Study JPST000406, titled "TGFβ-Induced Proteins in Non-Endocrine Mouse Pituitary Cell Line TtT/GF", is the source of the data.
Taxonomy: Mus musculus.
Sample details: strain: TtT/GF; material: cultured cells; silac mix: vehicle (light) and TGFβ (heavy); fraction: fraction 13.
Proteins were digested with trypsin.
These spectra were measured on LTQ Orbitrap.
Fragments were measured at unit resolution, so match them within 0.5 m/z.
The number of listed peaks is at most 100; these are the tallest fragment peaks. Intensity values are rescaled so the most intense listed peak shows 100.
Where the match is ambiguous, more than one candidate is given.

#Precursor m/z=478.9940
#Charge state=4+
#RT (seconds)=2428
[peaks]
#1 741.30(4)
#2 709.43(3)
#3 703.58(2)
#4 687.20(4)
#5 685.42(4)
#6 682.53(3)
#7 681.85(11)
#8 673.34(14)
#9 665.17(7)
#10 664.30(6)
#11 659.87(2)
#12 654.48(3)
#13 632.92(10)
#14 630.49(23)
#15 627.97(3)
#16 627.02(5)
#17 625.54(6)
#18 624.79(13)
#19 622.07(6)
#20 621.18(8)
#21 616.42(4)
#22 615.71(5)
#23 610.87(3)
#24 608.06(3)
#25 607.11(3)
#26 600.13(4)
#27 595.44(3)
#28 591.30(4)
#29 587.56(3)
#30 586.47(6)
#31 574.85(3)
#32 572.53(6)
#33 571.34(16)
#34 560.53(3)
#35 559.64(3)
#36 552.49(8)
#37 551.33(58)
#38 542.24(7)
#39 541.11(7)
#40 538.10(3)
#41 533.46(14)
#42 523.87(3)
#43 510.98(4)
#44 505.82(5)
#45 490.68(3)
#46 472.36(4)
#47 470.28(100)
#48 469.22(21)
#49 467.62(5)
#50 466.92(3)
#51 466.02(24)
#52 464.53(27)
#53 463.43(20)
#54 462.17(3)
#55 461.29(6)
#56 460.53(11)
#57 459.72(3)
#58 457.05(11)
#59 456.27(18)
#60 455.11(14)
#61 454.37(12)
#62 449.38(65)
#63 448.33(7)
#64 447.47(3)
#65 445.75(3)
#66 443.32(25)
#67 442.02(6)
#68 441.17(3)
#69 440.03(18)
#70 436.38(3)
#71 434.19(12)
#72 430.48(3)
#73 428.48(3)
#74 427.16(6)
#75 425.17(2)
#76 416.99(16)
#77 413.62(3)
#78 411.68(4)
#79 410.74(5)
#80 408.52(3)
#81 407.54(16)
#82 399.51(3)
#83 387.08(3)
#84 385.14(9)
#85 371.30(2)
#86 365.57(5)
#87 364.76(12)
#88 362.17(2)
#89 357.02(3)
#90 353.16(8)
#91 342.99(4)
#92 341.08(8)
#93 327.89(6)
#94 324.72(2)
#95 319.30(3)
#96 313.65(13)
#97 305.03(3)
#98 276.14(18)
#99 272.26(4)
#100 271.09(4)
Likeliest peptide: C(cam)EHNLSK(+6)PEFNPTSIK(+6)
Estimated confidence: 99%
Other contenders: none
Error: -4.3 ppm
Matched intensity: 15%
Bonds covered: 6 of 15
From protein: Dynactin subunit 4 (Dctn4, Q8CBY8)
Species: Mus musculus
Observed mass: 1911.947 Da
Order not shown by the fragments: C1-H3, N4-L5, K7-F10, T13-K16
Matched peaks:
427.16 → b3
454.37 → y4
551.33 → y5
552.49 → y5 M+1
624.79 → b10^2
630.49 → y11^2
681.85 → b11^2
741.30 → b6